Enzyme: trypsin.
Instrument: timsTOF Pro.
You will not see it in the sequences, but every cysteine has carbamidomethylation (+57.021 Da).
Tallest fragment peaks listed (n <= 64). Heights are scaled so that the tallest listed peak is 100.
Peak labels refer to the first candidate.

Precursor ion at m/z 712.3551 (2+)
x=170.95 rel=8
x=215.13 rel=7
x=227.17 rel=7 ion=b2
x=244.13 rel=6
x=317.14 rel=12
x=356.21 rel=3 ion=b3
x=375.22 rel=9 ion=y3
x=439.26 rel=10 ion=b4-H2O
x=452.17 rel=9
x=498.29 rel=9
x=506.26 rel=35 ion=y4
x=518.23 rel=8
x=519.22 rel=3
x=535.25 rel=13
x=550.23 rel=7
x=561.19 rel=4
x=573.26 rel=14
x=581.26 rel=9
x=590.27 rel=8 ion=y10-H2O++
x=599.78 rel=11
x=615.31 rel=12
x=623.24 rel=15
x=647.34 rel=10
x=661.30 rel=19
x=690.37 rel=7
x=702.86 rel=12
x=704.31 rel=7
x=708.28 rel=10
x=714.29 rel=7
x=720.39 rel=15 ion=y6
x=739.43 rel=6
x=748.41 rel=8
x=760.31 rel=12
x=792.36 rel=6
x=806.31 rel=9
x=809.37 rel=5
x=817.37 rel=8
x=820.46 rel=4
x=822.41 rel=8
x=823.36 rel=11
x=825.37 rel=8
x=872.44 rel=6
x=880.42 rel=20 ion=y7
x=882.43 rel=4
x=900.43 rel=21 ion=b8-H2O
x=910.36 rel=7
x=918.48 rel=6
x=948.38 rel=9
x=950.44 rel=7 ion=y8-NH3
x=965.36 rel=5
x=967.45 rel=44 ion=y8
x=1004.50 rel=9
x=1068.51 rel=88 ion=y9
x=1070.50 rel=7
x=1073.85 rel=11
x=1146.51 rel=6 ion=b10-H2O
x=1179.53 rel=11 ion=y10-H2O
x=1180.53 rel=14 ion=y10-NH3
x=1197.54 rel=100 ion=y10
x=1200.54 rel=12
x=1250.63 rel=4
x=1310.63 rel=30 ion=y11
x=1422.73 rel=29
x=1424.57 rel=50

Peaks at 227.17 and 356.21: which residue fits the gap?
The peaks are 129.04 apart, matching glutamate (E) with residue mass 129.04.

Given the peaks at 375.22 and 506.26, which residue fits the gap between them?
The distance between the peaks is 131.04, which fits the residue mass of methionine (M), 131.04.

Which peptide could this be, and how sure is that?
LLETSCTIMDLK, probability 99%

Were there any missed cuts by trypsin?
There are none.

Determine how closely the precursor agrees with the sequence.
The calculated m/z comes out at 712.3622, for an error of -10.0 ppm.

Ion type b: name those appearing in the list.
b2 and b3.

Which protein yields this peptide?
CRAL-TRIO domain-containing protein (PDIGIT_LOCUS12139, A0A9W4UQL7), residues 180 to 191.